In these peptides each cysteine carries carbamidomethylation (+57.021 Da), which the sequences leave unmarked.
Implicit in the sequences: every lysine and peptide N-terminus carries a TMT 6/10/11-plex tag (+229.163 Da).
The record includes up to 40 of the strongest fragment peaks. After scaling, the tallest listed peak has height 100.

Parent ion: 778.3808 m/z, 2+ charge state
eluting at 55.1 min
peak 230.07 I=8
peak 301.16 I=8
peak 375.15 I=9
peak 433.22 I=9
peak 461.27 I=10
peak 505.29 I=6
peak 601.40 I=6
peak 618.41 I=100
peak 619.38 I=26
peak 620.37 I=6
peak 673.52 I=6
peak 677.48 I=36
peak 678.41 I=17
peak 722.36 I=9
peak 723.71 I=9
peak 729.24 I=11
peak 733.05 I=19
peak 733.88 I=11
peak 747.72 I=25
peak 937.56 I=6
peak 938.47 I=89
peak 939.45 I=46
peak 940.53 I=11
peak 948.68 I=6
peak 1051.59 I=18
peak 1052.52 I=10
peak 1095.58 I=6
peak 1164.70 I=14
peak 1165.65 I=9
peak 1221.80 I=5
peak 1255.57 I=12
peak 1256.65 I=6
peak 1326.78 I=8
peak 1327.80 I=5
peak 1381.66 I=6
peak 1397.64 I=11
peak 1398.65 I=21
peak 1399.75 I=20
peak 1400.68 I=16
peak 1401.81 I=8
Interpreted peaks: 301.16 b1, 375.15 y3-NH3, 433.22 a2, 461.27 b2, 505.29 y4, 601.40 y5-NH3, 618.41 y5, 619.38 y5 isotope, 722.36 b4, 938.47 b6, 939.45 b6 isotope, 948.68 y8, 1051.59 b7, 1052.52 b7 isotope, 1095.58 y9, 1164.70 b8, 1165.65 b8 isotope, 1221.80 b9, 1255.57 y10, 1256.65 y10 isotope, 1381.66 b10
Shortlist:
1. ACFNTDLLGCR | very high, 99%
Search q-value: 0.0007 | Observed mass: 1554.747 Da

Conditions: The sample was sourced from Pelagomonas calceolata. Experimental condition: strain: CCMP1756; material: cells; medium: Aquil synthetic seawater; mixed conditions: iron replete, deplete and resupply at high and low light, day and night, plus pooled reference; fraction: 3. For digestion, trypsin was used. The mass spectrometer used was LTQ Orbitrap Velos, with CID as the fragmentation method. Fragment m/z values are accurate only to about 0.5.